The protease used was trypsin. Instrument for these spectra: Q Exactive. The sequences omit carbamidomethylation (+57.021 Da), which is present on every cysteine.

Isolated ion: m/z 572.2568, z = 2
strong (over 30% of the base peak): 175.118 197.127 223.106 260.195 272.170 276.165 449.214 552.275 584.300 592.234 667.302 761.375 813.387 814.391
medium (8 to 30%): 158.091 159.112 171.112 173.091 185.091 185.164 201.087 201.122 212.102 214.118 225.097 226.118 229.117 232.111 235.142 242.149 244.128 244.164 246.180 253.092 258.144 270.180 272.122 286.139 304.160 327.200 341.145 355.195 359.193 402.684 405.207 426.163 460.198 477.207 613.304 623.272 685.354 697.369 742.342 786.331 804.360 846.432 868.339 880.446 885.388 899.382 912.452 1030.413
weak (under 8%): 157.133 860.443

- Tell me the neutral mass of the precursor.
  M = (m/z − 1.00728) × 2 = 1142.499 Da.

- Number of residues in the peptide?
  9 residues long.

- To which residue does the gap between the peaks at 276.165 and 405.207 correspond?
  Measured gap 129.042 versus residue mass 129.043: a match to glutamate (E).

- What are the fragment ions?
  175.118: y1
276.165: y2
405.207: y3
552.275: y4
667.302: y5
804.360: y6
402.684: y6^2+
460.198: y7^2+
477.207: b4
592.234: b5
868.339: b7
158.091: y1-17
426.163: b7-17^2+
197.127: a2
449.214: a4

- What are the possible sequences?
  [Gln->pyro-Glu]-QIDHDFETR (99%)

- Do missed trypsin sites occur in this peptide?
  Missed cleavages: none.